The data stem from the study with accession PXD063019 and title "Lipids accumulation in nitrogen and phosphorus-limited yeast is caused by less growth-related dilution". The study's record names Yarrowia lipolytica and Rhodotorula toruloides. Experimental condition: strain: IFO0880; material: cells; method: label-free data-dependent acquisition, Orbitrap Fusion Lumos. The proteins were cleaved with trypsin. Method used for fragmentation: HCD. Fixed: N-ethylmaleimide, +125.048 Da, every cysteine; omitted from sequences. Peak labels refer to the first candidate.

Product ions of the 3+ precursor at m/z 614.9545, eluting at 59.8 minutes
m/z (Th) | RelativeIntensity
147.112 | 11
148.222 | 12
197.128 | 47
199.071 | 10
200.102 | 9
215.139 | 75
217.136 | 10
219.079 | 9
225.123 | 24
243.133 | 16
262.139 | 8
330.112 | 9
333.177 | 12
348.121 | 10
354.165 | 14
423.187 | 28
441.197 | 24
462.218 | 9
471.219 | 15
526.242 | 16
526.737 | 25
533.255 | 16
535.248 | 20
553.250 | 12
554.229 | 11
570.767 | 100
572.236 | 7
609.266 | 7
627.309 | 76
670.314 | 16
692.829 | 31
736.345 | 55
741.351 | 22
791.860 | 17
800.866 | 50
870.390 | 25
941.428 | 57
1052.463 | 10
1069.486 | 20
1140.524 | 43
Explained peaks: 147.112 y(1), 262.139 y(2), 333.177 y(3), 462.218 y(4), 533.255 y(5), 670.314 y(6), 741.351 y(7), 870.390 y(8), 941.428 y(9), 471.219 y(9)^2, 1069.486 y(10), 535.248 y(10)^2, 1140.524 y(11), 570.767 y(11)^2, 627.309 y(12)^2, 692.829 y(13)^2, 736.345 y(14)^2, 800.866 y(15)^2, 243.133 b(2), 1052.463 y(10)-NH3, 526.242 y(10)-H2O^2, 526.737 y(10)-NH3^2, 791.860 y(15)-H2O^2, 225.123 b(2)-H2O, 354.165 b(3)-H2O, 441.197 b(4)-H2O, 572.236 b(5)-H2O, 215.139 a(2), 200.102 internal AQ, 219.079 internal SM, 330.112 internal ESM-H2O, 348.121 internal ESM
Best hit: EIESMIAQAEAHAEADK [almost certain, 99%]
Modified residues: none
Chemical formula: C76H123N21O30S
Monoisotopic mass: 1841.8465 Da
Error: -2.6 ppm
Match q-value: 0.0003
Neutral mass: 1841.842 Da
Stretches of unproven order: E1-I2